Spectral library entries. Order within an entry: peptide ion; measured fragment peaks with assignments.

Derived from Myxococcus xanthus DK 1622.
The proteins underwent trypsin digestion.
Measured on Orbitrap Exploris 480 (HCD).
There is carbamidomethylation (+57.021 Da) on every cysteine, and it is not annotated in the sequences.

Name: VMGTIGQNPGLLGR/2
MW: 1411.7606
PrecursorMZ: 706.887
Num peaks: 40
263.139 8
272.106 8
274.105 7
288.138 9 b3
345.223 10 y3
371.177 16 b4-H2O
389.184 16 b4
403.148 6
484.262 7 b5-H2O
503.220 8
512.801 6 y10++
516.230 7
560.281 24
566.295 7
582.828 6 y12-H2O++
592.341 7
612.383 46 y6
657.357 8 y13++
659.351 14
669.349 6 b7-H2O
678.358 6
697.870 9
703.396 7
703.897 11
726.424 25 y7
727.419 16
751.921 69
776.434 6
801.433 9
805.398 8
817.448 9
822.414 11
854.483 16 y8
894.480 7 y9-NH3
911.505 100 y9
937.550 9
938.539 6
1005.435 16
1024.591 36 y10
1182.660 48 y12
ID confidence: near certain

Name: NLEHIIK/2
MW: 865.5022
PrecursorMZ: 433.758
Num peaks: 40
251.150 19 int. HI
260.197 22 y2
267.109 25 int. EH
325.189 8
333.192 20
339.205 7
351.664 9
357.176 7 b3
362.182 12 int. LEH-H2O
364.234 7 int. HII
373.280 15 y3
376.737 32 y6++
380.193 54 int. LEH
381.729 57
390.177 14
395.727 7
408.187 16
416.244 6
416.733 19
425.246 23 precursor-NH3++
493.276 21 int. LEHI
494.231 22 b4
496.255 15
503.261 12
510.340 37 y4
521.270 12
579.323 9 a5
590.291 7 b5-NH3
607.320 27 b5
609.339 11
616.349 8
621.373 19 y5-H2O
634.356 8
639.383 100 y5
649.371 21
651.438 11
657.370 6
720.400 12 b6
752.477 21
762.451 68
ID confidence: near certain